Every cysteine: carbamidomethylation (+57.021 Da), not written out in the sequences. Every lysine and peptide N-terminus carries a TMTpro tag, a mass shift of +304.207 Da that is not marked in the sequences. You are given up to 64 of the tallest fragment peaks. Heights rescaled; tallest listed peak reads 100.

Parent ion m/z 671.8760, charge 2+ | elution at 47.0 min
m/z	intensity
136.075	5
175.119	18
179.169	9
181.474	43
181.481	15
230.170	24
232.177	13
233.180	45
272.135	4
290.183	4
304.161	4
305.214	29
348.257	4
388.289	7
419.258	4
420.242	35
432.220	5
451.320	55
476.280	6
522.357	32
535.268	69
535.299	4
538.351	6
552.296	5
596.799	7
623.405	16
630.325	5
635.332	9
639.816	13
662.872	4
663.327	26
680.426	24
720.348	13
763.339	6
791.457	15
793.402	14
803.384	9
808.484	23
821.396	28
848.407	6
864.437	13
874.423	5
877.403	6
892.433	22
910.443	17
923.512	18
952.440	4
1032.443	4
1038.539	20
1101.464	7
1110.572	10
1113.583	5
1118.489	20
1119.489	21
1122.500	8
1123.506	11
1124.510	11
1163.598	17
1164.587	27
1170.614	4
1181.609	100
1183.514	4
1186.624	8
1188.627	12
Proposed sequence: DDQGTAK
How sure: very strong
PTMs: only the fixed ones
Cleavages seen: 6 of 6
Species: Mus musculus
Neutral mass: 1341.737 Da
Peak labels:
535.268	b2
451.320	y1
420.242	b1
522.357	y2
305.214	cleaved tag
821.396	b5
663.327	b3
680.426	y4
808.484	y5
892.433	b6
923.512	y6
623.405	y3
791.457	y5-17
793.402	a5
864.437	a6
720.348	b4
803.384	b5-18
635.332	a3
874.423	b6-18
662.872	parent-18^2+

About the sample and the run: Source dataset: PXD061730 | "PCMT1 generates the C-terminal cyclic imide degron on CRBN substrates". Organisms in this study: Homo sapiens and Mus musculus. Sample details: run type: fraction series; material: hippocampus; tmt channels: wild type and Crbn knockout mice (4 each); fraction: 7. The sample was digested using trypsin. Instrument used: Orbitrap Eclipse. Fragmentation used: HCD.